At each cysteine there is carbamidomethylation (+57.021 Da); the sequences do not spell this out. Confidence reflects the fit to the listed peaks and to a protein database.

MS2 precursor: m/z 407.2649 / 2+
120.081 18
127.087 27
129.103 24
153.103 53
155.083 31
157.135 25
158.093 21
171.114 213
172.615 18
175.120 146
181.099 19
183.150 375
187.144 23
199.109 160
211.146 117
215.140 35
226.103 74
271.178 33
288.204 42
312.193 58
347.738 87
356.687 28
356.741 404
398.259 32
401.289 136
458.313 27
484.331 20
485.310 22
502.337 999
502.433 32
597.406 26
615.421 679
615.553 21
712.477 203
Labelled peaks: y4 = 502.337; y5 = 615.421; y6++ = 356.741; int PI-CO = 183.150; a2 = 171.114; y6 = 712.477; b2 = 199.109; y1 = 175.120; y3 = 401.289; int PI = 211.146; y6-H2O++ = 347.738; b3 = 312.193; y2 = 288.204; int IT = 215.140; y2-NH3 = 271.178; prec-H2O++ = 398.259; y5-H2O = 597.406; int IT-CO = 187.144; y4-NH3 = 485.310; y1-NH3 = 158.093; y4-H2O = 484.331; b2-H2O = 181.099
Peptide: TPITLIR
Match confidence: 0.99
PTMs: none | Elemental formula: C37H68N10O10 | Share of listed intensity explained: 91% | Protein: Gelsolin (GSN, A0ABM5F7C1) | Position in protein: 713-719

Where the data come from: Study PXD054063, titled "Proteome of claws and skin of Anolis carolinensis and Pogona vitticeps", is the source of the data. The study covers Anolis carolinensis and Pogona vitticeps. The study tests whether genes linked to claws (hair keratin homologs and epidermal differentiation complex genes EDYM1 and EDCCs) are expressed as proteins in lizard claws. Claws or claw-bearing toes and skin of the green anole and bearded dragon were compared by shotgun proteomics. Sample details: material: back skin. Proteins were digested with trypsin. Fragment spectra were generated by HCD and measured on Orbitrap Exploris 480.